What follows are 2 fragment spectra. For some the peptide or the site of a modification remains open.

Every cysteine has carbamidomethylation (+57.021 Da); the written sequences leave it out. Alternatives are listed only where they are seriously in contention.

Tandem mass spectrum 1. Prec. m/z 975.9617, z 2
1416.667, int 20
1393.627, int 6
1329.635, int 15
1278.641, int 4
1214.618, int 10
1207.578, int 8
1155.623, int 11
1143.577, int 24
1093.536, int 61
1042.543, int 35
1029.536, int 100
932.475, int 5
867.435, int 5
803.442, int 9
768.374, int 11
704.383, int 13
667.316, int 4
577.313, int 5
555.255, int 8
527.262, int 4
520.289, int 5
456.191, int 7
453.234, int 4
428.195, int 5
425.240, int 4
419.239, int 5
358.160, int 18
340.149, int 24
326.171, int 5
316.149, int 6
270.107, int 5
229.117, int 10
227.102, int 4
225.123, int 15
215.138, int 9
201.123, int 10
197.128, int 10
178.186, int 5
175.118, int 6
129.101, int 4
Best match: ELDLSDANPEVTM(ox)TMLR
Est. probability: 50%
Lower-ranked matches: EIDLSDANPEVTM(ox)TMLR, 50%
I/L variants: identical fragment masses.
Measured neutral mass: 1949.909 Da
Fragment annotation for the leading candidate: y1 175.118, a2 215.138, b2-H2O 225.123, internal DLS 316.149, internal PEV 326.171, b3-H2O 340.149, b3 358.160, y3 419.239, b4-H2O 453.234, y4 520.289, y5 667.316, y6 768.374, y7-CH4SO 803.442, y7 867.435, y9-CH4SO 1029.536, y9 1093.536, y10-CH4SO 1143.577, y10 1207.578, y11-CH4SO 1214.618, y11 1278.641, y12-CH4SO 1329.635, y12 1393.627, y13-CH4SO 1416.667

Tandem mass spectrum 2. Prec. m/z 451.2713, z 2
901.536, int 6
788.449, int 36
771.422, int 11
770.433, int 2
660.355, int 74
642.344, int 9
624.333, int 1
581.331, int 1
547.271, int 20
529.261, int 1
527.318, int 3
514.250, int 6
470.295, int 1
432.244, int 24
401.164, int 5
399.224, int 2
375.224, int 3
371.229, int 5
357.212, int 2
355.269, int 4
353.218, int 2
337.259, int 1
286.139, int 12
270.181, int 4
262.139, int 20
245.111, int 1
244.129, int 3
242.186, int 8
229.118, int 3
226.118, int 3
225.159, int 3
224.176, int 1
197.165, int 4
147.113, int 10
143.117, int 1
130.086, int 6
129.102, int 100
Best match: LKVEGLDK
Est. probability: 65%
Lower-ranked matches: LKEVGLDK, 35%
Two adjacent residues could be the other way round.
Measured neutral mass: 900.528 Da
Fragment annotation for the leading candidate: y1-H2O 129.102, y1-NH3 130.086, y1 147.113, b2-H2O 224.176, b2-NH3 225.159, internal VE 229.118, b2 242.186, y2-H2O 244.129, y2-NH3 245.111, y2 262.139, internal VEG 286.139, y3-H2O 357.212, y3 375.224, internal VEGL 399.224, y4 432.244, b4 470.295, b5 527.318, y6-H2O 642.344, y6 660.355, y7-H2O 770.433, y7-NH3 771.422, y7 788.449, precursor 901.536

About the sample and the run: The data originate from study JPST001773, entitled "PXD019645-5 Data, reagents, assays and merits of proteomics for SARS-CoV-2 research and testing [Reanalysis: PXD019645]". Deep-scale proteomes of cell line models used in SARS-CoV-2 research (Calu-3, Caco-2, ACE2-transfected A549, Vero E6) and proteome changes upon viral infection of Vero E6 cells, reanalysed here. The protein sample was treated with trypsin for digestion. Acquisition instrument: Orbitrap Fusion Lumos.